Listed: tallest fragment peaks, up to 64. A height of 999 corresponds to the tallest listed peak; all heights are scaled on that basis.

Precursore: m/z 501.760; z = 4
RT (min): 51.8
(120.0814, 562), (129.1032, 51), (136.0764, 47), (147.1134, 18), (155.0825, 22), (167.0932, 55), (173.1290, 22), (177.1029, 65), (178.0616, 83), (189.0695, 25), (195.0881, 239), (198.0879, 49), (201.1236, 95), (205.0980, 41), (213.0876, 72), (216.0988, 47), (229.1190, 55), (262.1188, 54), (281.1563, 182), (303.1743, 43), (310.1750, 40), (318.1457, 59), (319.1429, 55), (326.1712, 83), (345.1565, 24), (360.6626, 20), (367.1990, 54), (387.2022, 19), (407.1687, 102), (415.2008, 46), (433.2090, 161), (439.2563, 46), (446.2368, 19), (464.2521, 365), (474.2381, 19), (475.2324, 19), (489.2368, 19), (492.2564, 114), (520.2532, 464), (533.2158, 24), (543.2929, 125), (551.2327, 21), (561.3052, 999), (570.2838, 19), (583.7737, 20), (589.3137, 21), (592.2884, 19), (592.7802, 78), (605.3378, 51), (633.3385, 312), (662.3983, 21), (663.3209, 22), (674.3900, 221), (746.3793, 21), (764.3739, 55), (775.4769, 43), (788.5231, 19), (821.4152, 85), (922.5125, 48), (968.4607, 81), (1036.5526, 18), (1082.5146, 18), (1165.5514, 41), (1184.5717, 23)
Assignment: GHPDLIMGFNTFLPPGYK
Assignment confidence: 99%
Other possibilities: n/a
Share of listed intensity explained: 83% | Protein's organism: Homo sapiens | Order taken from the database: G1-H2, P3-D4, G8-F9
What each peak is: y1 147.11, y2 310.18, y3 367.20, y4 464.25, y5 561.31, y5++ 281.16, y6 674.39, y8 922.51, y9 1036.55, b2 195.09, b4 407.17, b5 520.25, b6 633.34, b7 764.37, b9 968.46, b10 1082.51, b11++ 592.29, y1-H2O 129.10, b11-H2O 1165.55, b11-NH3++ 583.77, a2 167.09, a5 492.26, internal-PG 155.08, internal-GF-CO 177.10, internal-MG 189.07, internal-NT-H2O 198.09, internal-DL-CO 201.12, internal-GF 205.10, internal-PD 213.09, internal-NT 216.10, internal-DL 229.12, internal-FN 262.12, internal-PGY 318.15, internal-GFN 319.14, internal-PDL 326.17, internal-PPGY 415.20, internal-PDLI 439.26, immonium F 120.08, immonium Y 136.08

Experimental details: Sample origin: Homo sapiens. Proteolytic enzyme: trypsin. Which fragmentation method? HCD.